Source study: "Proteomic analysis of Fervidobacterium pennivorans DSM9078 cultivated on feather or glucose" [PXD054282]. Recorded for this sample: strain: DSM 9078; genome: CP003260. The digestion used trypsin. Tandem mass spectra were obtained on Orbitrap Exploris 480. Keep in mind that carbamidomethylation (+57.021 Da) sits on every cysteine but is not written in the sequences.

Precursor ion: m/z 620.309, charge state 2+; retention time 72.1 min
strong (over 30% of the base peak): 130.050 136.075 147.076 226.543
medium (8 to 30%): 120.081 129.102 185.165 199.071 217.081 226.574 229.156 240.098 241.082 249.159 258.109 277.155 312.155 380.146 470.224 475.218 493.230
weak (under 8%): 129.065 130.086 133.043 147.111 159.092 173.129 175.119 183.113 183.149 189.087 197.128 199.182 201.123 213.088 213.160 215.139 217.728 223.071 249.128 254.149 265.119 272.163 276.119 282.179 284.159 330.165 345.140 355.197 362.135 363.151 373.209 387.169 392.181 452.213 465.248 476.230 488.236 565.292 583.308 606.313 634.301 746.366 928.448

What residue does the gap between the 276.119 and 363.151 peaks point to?
Here the gap is 87.032, a match for serine (S) with its residue mass of 87.032.

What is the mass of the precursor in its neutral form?
1238.603 Da, which is the difference m/z − 1.00728 multiplied by 2.

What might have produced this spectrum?
IYDTLGTLSEQ
Probability: 0.99

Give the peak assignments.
{"y1 +Q": 147.076, "y2 +E": 276.119, "y3 +S": 363.151, "y4 +L": 476.230, "y6 +GT": 634.301, "b2 +IY": 277.155, "b3 +D": 392.181, "b4 +T": 493.230, "b5 +L": 606.313, "y1-H2O": 129.065, "y1-NH3": 130.050, "y2-H2O": 258.109, "y3-H2O": 345.140, "b4-H2O": 475.218, "b7-H2O": 746.366, "a2": 249.159, "internal LS-CO": 173.129, "internal LS-H2O": 183.113, "internal DT-CO": 189.087, "internal TL-H2O": 197.128, "internal DT-H2O": 199.071, "internal LS": 201.123, "internal TL": 215.139, "internal DT": 217.081, "internal TLG-H2O": 254.149, "internal TLG": 272.163, "internal DTL-H2O": 312.155, "internal DTL": 330.165, "internal YDT-H2O": 362.135, "internal TLGT": 373.209, "internal YDT": 380.146, "Y immonium": 136.075}

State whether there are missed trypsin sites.
Missed cleavages: none.

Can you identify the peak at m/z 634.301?
It is y6 at m/z 634.301: the last 6 residues (GTLSEQ), charge 1+.

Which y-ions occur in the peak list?
y1, y2, y3, y4 and y6.

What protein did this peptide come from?
Uncharacterized protein (Ferpe_1916, H9UEM2), residues 148 to 158.